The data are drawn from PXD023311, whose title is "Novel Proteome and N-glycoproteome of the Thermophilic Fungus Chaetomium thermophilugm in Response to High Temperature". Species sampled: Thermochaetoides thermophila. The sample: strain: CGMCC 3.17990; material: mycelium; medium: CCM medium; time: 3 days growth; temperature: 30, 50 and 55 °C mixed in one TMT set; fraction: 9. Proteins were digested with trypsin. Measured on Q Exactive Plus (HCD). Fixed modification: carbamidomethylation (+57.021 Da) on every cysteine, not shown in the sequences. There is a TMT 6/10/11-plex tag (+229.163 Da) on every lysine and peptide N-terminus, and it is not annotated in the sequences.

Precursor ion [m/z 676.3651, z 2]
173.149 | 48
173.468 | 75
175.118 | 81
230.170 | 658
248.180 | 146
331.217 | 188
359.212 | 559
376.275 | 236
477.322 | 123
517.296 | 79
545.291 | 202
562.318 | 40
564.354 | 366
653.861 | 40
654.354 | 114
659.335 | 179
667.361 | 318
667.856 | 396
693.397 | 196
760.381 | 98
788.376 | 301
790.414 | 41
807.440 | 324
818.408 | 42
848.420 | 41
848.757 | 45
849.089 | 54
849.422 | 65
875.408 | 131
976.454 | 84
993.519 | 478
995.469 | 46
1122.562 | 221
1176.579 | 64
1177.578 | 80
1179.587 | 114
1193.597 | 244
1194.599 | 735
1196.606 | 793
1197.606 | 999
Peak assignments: 376.275 y1 +K; 477.322 y2 +T; 564.354 y3 +S; 693.397 y4 +E; 807.440 y5 +N; 993.519 y6 +W; 359.212 b1 +E; 545.291 b2 +W; 659.335 b3 +N; 788.376 b4 +E; 875.408 b5 +S; 976.454 b6 +T; 790.414 y5-NH3; 331.217 a1; 517.296 a2; 760.381 a4; 667.361 precursor-H2O²⁺; 667.856 precursor-NH3²⁺; 230.170 intact tag
Sequence: EWNESTK (confident, 99%)
Elemental formula: C54[13C]8H96N12[15N]2O19; Precursor mass error: -2.1 ppm; Share of listed intensity explained: 55%; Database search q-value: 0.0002; Protein match: Mitochondrial import inner membrane translocase subunit TIM44 (CTHT_0056450, G0SC98); Residues: 158-164; Organism: Chaetomium thermophilum; Precursor neutral mass: 1350.716 Da